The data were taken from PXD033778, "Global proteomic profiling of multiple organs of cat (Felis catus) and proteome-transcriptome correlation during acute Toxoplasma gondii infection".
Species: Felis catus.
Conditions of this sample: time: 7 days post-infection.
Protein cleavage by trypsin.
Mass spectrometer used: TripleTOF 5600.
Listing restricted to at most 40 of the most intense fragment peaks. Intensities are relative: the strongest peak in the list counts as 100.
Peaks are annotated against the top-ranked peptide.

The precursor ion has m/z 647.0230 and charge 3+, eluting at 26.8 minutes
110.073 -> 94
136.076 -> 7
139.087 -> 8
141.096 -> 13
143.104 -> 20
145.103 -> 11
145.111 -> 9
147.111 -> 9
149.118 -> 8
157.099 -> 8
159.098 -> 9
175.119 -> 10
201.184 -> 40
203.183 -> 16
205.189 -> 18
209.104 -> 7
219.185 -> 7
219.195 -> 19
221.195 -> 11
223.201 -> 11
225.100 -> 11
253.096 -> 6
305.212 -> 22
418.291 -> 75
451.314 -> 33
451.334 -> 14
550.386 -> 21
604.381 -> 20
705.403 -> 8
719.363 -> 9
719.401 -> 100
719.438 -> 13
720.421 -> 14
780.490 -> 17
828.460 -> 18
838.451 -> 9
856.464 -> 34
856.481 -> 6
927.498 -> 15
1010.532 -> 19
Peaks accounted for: y1 = 451.31; y2 = 550.39; y4 = 780.49; b1 = 418.29; b2 = 604.38; b3 = 719.40; b4 = 856.46; b5 = 927.50; b4-H2O = 838.45; b6-H2O = 1010.53; int(HA) = 209.10; H immonium = 110.07; intact tag = 305.21
Possible peptides:
1) (+304.21)-LWDHATMTEVK(+304.21) - very strong, 99%
Calculated mass: 1938.0494 Da
Error: -1.2 ppm
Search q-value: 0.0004
From protein: Serine-threonine kinase receptor-associated protein (STRAP, A0ABI7Z2K7)
Location: 168-178